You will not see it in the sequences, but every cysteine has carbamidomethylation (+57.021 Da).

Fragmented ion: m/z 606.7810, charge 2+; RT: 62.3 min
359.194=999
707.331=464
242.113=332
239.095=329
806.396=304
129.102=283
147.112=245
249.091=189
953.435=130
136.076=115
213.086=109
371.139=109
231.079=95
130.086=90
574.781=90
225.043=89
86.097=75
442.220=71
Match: GTTM(+15.99)VGYQPDK [very high, 99%]
Mods: oxidation on M4; Monoisotopic mass: 1211.5492 Da; Explained intensity: 84%; From protein: Glutamate decarboxylase 1 (unc-25, G5EDB7); Residues the ladder does not order: G1-T3, G6-Q8, P9-D10
Annotation: [(129.102, "y1-H2O"), (130.086, "y1-NH3"), (136.076, "Imm-Y"), (147.112, "y1"), (213.086, "PD internal"), (231.079, "TM(+15.99)-H2O internal"), (242.113, "b3-H2O"), (249.091, "TM(+15.99) internal"), (359.194, "y3"), (574.781, "precursor-CH4SO(2+)"), (707.331, "y6"), (806.396, "y7"), (953.435, "y8")]

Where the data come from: Material from Caenorhabditis elegans was analysed. The study asks how C. elegans encodes a learned salt concentration, and seeks neuronal targets of the kinase PKC-1. Neuron-specific proteins were biotinylated by pan-neuronal TurboID and enriched with streptavidin. Total and phosphopeptide profiles were then compared between pkc-1 loss-of-function mutants and worms expressing gain-of-function pkc-1 pan-neuronally, in triplicate. Young adult worms sonicated in PTS buffer; biotinylated proteins enriched on streptavidin agarose; reduced, alkylated, trypsin digested, detergent removed, C18 desalted. Conditions of this sample: material: whole animals, neuronal proteins labelled by TurboID; genotype: pan-neuronal pkc-1(A160E) gain of function; pan-neuronal TurboID; time: young adult; extract: streptavidin-enriched proteins, total peptides. The digesting enzyme was trypsin. Which instrument and fragmentation? Q Exactive HF and HCD.